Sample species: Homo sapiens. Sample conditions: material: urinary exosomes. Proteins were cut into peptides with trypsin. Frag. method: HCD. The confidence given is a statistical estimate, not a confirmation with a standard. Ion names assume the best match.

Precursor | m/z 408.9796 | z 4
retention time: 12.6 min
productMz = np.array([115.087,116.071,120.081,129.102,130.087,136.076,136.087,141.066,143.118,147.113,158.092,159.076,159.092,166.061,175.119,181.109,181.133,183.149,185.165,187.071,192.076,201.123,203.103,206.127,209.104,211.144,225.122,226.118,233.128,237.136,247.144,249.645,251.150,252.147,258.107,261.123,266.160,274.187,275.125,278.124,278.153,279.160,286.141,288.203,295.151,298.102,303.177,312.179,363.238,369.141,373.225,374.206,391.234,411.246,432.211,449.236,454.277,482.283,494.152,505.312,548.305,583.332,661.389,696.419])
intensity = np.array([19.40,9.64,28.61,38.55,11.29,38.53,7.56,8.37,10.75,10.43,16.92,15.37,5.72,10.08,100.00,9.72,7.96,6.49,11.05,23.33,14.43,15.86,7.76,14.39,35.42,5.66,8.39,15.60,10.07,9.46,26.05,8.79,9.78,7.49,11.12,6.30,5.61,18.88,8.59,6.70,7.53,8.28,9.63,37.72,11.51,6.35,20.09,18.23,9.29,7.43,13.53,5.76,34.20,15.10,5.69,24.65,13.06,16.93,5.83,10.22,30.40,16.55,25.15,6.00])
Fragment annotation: y1 (175.119), y2 (312.179), y3 (449.236), y3++ (225.122), y4 (548.305), y5 (661.389), b3 (391.234), y1-NH3 (158.092), y2-NH3 (295.151), y3-NH3 (432.211), b2-NH3 (211.144), b3-H2O (373.225), b3-NH3 (374.206), a3 (363.238), internal-ADA (258.107), internal-DAV (286.141), imm. Y (136.076)
ID: KVYPQADAVIVHHR (prob. 90%)
PTMs: none; Molecular formula: C74H117N23O19; Mass error: -0.2 ppm; Intensity explained: 37%; Cleavages seen: 6 of 13; From protein: 4-galactosyl-N-acetylglucosaminide 3-alpha-L-fucosyltransferase FUT6 (FUT6, P51993); Protein's organism: Homo sapiens; Observed mass: 1631.889 Da; Order not fixed by the main ion series: K1-Y3, P4-V9